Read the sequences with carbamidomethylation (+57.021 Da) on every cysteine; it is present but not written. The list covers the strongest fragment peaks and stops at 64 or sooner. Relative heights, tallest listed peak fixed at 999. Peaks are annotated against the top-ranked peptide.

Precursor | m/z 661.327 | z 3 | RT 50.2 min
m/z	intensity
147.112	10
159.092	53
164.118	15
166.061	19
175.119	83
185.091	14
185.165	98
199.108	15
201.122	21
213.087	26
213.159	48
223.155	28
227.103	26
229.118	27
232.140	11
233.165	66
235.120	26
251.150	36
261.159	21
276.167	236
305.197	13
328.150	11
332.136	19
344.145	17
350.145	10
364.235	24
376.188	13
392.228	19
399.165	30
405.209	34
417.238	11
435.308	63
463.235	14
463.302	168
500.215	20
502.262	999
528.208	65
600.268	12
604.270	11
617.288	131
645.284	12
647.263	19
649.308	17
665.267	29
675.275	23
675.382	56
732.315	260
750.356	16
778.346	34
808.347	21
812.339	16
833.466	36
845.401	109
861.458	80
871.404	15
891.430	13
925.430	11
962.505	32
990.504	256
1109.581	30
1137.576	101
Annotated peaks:
y1 +R 175.119
y2 +T 276.167
y3 +E 405.209
y4 +P 502.262
y5 +D 617.288
y6 +D 732.315
y7 +L 845.401
b2 +VI 213.159
b4 +IH 463.302
b6 +PD 675.382
b7 +W 861.458
b8 +E 990.504
b9 +F 1137.576
y5-NH3 600.268
a2 185.165
a4 435.308
a7 833.466
a8 962.505
a9 1109.581
int PD-CO 185.091
int PE-CO 199.108
int LD-CO 201.122
int PD 213.087
int IH-CO 223.155
int PE 227.103
int LD 229.118
int FL-CO 233.165
int HP 235.120
int IH 251.150
int FL 261.159
int PET 328.150
int LDD 344.145
int HPD 350.145
int IIH 364.235
int FLD 376.188
int PDW 399.165
int PDWE 528.208
int PDWEF 675.275
immonium W 159.092
Putative peptide: VIIHPDWEFLDDPETR 99%
Mods: none | Chemical formula: C91H132N22O28 | Calculated monoisotopic mass: 1980.9581 Da | Matched intensity: 90% | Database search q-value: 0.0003 | Residues whose order the peaks leave open: V1-I2, I3-H4, P5-D6

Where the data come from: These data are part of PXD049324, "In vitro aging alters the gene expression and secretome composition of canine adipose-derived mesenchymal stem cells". Sample: Canis lupus familiaris. Sample conditions: strain: adipose-derived mesenchymal stem cells; material: secretome (conditioned culture medium); health: healthy donor; medium: serum-free DMEM low glucose, 48 h; extract: TCA/deoxycholate protein precipitation, trypsin digest. Digestion: trypsin. For these measurements the instrument was Q Exactive Plus.